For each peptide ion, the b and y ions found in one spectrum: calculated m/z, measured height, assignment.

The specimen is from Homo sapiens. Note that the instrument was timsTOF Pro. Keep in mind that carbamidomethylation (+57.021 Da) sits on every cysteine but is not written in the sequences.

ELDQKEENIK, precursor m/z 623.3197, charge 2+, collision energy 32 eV
1003.505;62[y8] 888.479;15[y7] 872.400;60[b7] 760.420;56[y6] 632.325;15[y5]
614.314;68[b5] 503.282;78[y4] 374.240;100[y3]

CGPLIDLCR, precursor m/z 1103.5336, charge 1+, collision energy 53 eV
929.422;46[b8] 886.482;60[y7] 769.391;25[b7] 676.345;33[y5] 656.307;54[b6]
563.261;34[y4] 541.280;27[b5] 448.234;100[y3] 428.196;11[b4] 335.150;23[y2]
315.112;31[b3] 218.059;73[b2]

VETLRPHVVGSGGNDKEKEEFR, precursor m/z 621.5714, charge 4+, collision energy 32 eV
1308.618;11[y11] 1251.596;10[y10] 1081.545;18[b20^2] 1080.532;24[y8] 965.505;5[y7]
942.964;10[y17^2] 932.531;25[b8] 894.437;30[y16^2] 888.455;4[b17^2] 837.410;27[y6]
833.463;30[b7] 825.908;6[y15^2] 776.374;29[y14^2] 759.887;12[b15^2] 726.839;55[y13^2]
708.367;45[y5] 702.373;13[b14^2] 698.329;19[y12^2] 696.404;19[b6] 654.813;19[y11^2]
645.352;12[b13^2] 626.302;49[y10^2] 616.841;34[b12^2] 599.351;41[b5] 588.330;21[b11^2]
580.273;17[y4] 544.814;26[b10^2] 540.770;13[y8^2] 516.303;28[b9^2] 483.256;74[y7^2]
466.769;47[b8^2] 451.230;9[y3] 443.250;5[b4] 417.235;100[b7^2] 330.166;11[b3]
322.187;23[y2] 229.118;4[b2]

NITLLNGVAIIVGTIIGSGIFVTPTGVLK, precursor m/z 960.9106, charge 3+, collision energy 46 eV
1275.731;98[y13] 1122.688;23[b11] 896.520;66[b9] 715.435;72[y7] 669.393;100[b6]
614.387;23[y6] 555.350;47[b5]

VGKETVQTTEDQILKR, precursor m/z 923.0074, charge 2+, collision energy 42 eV
1431.780;12[y12] 1330.733;59[y11] 1231.664;84[y10] 1188.574;12[b11] 1103.605;35[y9]
1073.547;25[b10] 1002.558;44[y8] 944.505;41[b9] 901.510;60[y7] 843.457;15[b8]
772.468;28[y6] 742.409;69[b7] 657.441;100[y5] 614.351;83[b6] 529.382;14[y4]
515.282;57[b5] 416.298;30[y3] 414.235;33[b4] 303.214;37[y2] 285.192;54[b3]

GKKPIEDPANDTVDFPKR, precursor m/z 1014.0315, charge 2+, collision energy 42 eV
1480.728;45[b14] 1259.638;55[y11] 862.478;47[y7] 768.425;39[b7] 662.362;18[y5]
653.398;77[b6] 547.335;100[y4]

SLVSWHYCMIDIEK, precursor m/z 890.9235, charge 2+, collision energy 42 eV
1481.655;26[y11] 1394.623;42[y10] 1392.608;50[b11] 1277.581;71[b10] 1208.544;26[y9]
1164.496;47[b9] 1071.485;11[y8] 1033.456;75[b8] 908.422;60[y7] 873.425;36[b7]
748.391;56[y6] 710.362;88[b6] 617.350;79[y5] 573.303;84[b5] 504.266;75[y4]
389.239;100[y3] 387.224;51[b4] 300.192;73[b3] 276.155;71[y2] 201.123;96[b2]

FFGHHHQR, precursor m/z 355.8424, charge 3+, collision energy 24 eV
771.376;19[y6] 714.354;17[y5] 577.295;92[y4] 459.726;41[y7^2] 440.236;100[y3]
386.191;38[y6^2] 357.681;57[y5^2] 303.178;61[y2] 289.151;52[y4^2]

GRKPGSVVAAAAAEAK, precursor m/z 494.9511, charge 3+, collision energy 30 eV
923.542;30[b10] 900.515;37[y10] 801.446;44[y9] 781.468;9[b8] 702.378;99[y8]
682.399;26[b7] 635.362;66[y14^2] 633.352;44[b14^2] 631.341;50[y7] 583.331;11[b6]
568.830;54[b13^2] 560.304;38[y6] 497.793;38[b11^2] 496.299;67[b5] 494.277;38[y11^2]
489.267;64[y5] 462.275;53[b10^2] 439.278;43[b4] 426.756;29[b9^2] 418.230;100[y4]
391.238;98[b8^2] 347.193;27[y3] 342.225;50[b3] 341.703;44[b7^2] 218.150;45[y2]

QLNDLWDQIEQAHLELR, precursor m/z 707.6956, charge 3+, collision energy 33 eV
1351.696;21[y11] 1236.670;7[y10] 1108.611;25[y9] 997.010;28[y16^2] 995.527;44[y8]
940.469;44[y15^2] 885.410;19[b7] 883.447;7[y14^2] 866.484;7[y7] 825.934;51[y13^2]
770.383;7[b6] 769.392;100[y12^2] 738.426;26[y6] 676.352;80[y11^2] 667.389;41[y5]
618.838;23[y10^2] 554.809;46[y9^2] 530.330;35[y4] 498.267;34[y8^2] 471.220;34[b4]
417.246;37[y3] 356.193;22[b3] 288.203;61[y2]

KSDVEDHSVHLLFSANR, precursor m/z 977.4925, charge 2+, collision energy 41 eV
1280.686;100[y11] 997.458;68[b9] 957.526;51[y8] 820.468;38[y7] 674.299;35[b6]
594.299;100[y5] 559.272;83[b5] 430.230;71[b4]

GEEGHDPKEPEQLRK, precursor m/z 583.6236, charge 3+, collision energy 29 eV
1124.642;26[y9] 979.412;26[b9] 899.495;87[y7] 850.369;24[b8] 781.900;10[y13^2]
770.452;34[y6] 722.274;34[b7] 717.378;10[y12^2] 673.399;12[y5] 625.221;100[b6]
603.257;53[b11^2] 562.825;76[y9^2] 544.357;70[y4] 514.298;64[y8^2] 490.209;54[b9^2]
385.730;68[y6^2] 303.214;41[y2]

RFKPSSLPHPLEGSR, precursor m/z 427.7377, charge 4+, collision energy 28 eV
892.464;65[y8] 795.411;65[y7] 658.352;73[y6] 561.299;16[y5] 529.325;62[b4]
448.215;62[y4] 432.272;70[b3] 408.740;100[b7^2] 319.172;28[y3] 304.177;36[b2]